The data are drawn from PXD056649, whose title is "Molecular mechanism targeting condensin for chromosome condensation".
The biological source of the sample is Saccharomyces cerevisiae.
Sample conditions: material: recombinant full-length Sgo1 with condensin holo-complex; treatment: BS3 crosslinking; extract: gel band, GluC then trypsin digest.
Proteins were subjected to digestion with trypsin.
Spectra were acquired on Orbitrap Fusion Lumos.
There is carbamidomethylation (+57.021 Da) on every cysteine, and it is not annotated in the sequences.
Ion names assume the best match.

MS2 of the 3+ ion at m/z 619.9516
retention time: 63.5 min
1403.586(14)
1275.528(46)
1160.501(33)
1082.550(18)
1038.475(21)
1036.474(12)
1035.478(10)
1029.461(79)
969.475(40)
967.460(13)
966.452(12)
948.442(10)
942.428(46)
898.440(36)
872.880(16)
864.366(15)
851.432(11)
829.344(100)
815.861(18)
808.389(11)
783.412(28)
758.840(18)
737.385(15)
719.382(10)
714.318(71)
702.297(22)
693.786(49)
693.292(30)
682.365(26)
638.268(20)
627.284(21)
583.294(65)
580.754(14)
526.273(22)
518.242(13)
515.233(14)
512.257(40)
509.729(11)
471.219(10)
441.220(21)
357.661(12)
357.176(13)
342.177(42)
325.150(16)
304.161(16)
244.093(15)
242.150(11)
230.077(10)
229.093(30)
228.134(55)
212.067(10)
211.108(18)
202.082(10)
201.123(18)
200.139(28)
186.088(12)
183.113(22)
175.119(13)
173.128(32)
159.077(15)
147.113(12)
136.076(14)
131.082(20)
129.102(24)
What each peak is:
304.161,y2 +RE
441.220,y3 +H
512.257,y4 +A
627.284,y5 +D
714.318,y6 +S
357.661,y6^2
829.344,y7 +D
942.428,y8 +L
1029.461,y9 +S
515.233,y9^2
1160.501,y10 +M
580.754,y10^2
1275.528,y11 +D
638.268,y11^2
1403.586,y12 +Q
702.297,y12^2
758.840,y13^2 +L
815.861,y14^2 +N
872.880,y15^2 +N
228.134,b2 +IN
342.177,b3 +N
693.292,y12-18^2
693.786,y12-17^2
864.366,y15-17^2
211.108,b2-17
325.150,b3-17
200.139,a2
173.128,int. SL-28
183.113,int. SL-18
201.123,int. SL
229.093,int. NN
242.150,int. LQ
244.093,int. QD
357.176,int. LQD
471.219,int. NLQD
Rank 1: INNLQDMSLDSDAHRE (confidence 99%)
Formula: C74H120N24O30S
Monoisotopic mass: 1856.8323 Da
Error: +0.4 ppm
Cleavages seen: 14 of 15
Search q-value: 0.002
Source protein: Regulatory protein SWI6 (SWI6, P09959)
Species: Saccharomyces cerevisiae
Precursor neutral mass: 1856.833 Da
Peptide ends: one end was not made by the enzyme
Residues whose order the peaks leave open: R15-E16